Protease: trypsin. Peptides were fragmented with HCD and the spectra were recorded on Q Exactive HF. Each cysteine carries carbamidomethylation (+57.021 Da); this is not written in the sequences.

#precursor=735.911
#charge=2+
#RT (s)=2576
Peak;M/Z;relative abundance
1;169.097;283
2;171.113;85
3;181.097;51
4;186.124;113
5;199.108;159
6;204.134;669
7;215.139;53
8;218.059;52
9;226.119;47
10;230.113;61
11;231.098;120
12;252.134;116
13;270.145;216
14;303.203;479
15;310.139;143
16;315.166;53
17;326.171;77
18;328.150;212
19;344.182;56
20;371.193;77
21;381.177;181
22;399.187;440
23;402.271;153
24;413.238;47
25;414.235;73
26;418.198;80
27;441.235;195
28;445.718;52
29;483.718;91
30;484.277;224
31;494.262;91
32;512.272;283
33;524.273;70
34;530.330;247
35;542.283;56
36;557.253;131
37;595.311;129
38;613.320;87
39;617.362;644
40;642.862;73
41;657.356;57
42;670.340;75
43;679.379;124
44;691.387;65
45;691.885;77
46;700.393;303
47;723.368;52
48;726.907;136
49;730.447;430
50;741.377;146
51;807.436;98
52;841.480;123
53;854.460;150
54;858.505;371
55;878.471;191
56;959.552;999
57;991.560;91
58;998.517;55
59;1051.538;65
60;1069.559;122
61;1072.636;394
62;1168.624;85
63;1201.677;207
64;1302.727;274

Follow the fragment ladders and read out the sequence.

The precursor m/z of 735.911 at charge 2+ translates to a neutral mass of 1469.807 Da.

Reading the y ions from the C-terminus, with water plus a proton (19.018) as the start:
y2 204.134: +185.116 = a gap that could be G + K
y3 303.203: +99.069 = V
y4 402.271: +99.068 = V
y? 530.330: +128.059 = a gap that could be Q, or A + G
y? 617.362: +87.032 = S
y? 730.447: +113.085 = L/I
y? 858.505: +128.058 = Q
y? 959.552: +101.047 = T
y? 1072.636: +113.084 = L/I
y? 1201.677: +129.041 = E
y? 1302.727: +101.050 = T
Going from the last y ion to the whole peptide (MH+): 168.09 = a gap that could be A + P

b ladder, read from the N-terminal end, beginning with a proton (1.007):
b2 169.097: +168.090 = a gap that could be A + P
b3 270.145: +101.048 = T
b4 399.187: +129.042 = E
b5 512.272: +113.085 = L/I
b6 613.320: +101.048 = T
b7 741.377: +128.057 = Q
b8 854.460: +113.083 = L/I
b10 998.517: +144.057 = a gap that could be G + S
b11 1069.559: +71.042 = A
b12 1168.624: +99.065 = V
Remainder from the last b ion to MH+ minus water: 284.18 = a gap that could be K + R

b 998.517 plus y 530.330 differs from the neutral mass plus two protons by 57.03 = G

The steps fix [gap 168.090]TELTQLSGAVV[gap 185.116], where a mass stands for residues that they leave open. L = Leu or Ile.

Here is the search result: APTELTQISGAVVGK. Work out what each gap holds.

168.090 = AP (calculated 168.090)
185.116 = GK (calculated 185.116)
The whole peptide comes to 1469.809 Da, against 1469.807 measured.

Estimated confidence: 99%
Assigned peaks:
mz,ion
169.097,b2
171.113,AV internal
181.097,PT-H2O internal
186.124,y2-H2O
199.108,PT internal
204.134,y2
215.139,LT internal
230.113,TQ internal
231.098,TE internal
252.134,b3-H2O
270.145,b3
303.203,y3
310.139,PTE-H2O internal
315.166,SGAV internal
326.171,TEL-H2O internal
328.150,PTE internal
344.182,TEL internal
371.193,a4
381.177,b4-H2O
399.187,b4
402.271,y4
441.235,PTEL internal
484.277,a5
494.262,b5-H2O
512.272,b5
530.330,y6
542.283,PTELT internal
595.311,b6-H2O
613.320,b6
617.362,y7
642.862,y13-H2O^2
670.340,PTELTQ internal
691.387,y14-H2O^2
691.885,y14-NH3^2
700.393,y14^2
723.368,b7-H2O
726.907,precursor-H2O^2
730.447,y8
741.377,b7
841.480,y9-NH3
854.460,b8
858.505,y9
959.552,y10
998.517,b10
1051.538,b11-H2O
1069.559,b11
1072.636,y11
1168.624,b12
1201.677,y12
1302.727,y13